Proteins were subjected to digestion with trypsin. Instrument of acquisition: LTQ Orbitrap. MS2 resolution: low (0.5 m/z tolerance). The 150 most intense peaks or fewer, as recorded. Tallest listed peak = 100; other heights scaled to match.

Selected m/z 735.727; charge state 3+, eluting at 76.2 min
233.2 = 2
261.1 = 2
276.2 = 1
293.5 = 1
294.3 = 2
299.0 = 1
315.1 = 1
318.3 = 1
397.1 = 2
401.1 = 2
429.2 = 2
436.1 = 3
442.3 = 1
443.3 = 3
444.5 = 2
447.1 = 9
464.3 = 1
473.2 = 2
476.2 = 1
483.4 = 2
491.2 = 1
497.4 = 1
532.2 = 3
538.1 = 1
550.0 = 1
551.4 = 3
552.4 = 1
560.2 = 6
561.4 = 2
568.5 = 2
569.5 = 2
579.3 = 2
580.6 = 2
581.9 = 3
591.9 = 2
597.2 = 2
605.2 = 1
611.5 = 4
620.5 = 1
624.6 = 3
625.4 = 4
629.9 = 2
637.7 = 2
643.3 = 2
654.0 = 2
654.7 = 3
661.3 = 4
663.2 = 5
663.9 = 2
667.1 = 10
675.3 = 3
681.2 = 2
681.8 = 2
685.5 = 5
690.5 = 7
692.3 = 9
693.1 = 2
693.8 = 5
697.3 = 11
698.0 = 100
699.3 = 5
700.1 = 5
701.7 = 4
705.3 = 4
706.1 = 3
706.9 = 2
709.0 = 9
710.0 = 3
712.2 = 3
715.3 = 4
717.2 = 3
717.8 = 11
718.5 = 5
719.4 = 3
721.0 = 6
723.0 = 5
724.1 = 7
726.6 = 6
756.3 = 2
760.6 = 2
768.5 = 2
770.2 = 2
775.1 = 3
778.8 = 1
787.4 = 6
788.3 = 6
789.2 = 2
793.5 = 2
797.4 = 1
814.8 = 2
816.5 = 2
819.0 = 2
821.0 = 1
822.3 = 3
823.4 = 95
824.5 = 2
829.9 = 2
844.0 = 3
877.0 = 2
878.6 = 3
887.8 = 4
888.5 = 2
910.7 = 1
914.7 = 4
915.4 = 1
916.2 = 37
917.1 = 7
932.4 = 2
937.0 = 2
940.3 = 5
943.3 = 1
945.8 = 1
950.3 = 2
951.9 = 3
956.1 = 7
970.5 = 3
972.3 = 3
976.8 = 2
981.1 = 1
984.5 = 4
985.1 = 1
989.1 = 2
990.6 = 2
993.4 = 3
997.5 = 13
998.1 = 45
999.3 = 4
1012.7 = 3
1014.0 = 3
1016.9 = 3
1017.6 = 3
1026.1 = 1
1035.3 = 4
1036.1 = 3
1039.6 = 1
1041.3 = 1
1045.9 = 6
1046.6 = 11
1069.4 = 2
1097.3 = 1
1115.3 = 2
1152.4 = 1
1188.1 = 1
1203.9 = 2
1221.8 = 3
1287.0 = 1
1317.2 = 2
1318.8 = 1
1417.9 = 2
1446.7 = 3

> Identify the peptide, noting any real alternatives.
- IPYGEPMPVGFEEK[Label:13C(6)]PVYIK[Label:13C(6)] (99%)

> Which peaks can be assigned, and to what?
429.2 [y3], 560.2 [b5], 625.4 [y5], 692.3 [y18-H2O^3], 698.0 [y18^3], 709.0 [y12^2], 775.1 [y13^2], 823.4 [y14^2], 888.5 [y7], 916.2 [y16^2], 970.5 [b17^2], 984.5 [b9], 998.1 [y17^2], 1017.6 [y8], 1046.6 [y18^2], 1221.8 [y10], 1417.9 [y12], 1446.7 [b13]

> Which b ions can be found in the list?
b5, b9, b13 and b17.

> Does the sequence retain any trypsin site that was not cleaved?
No site was missed.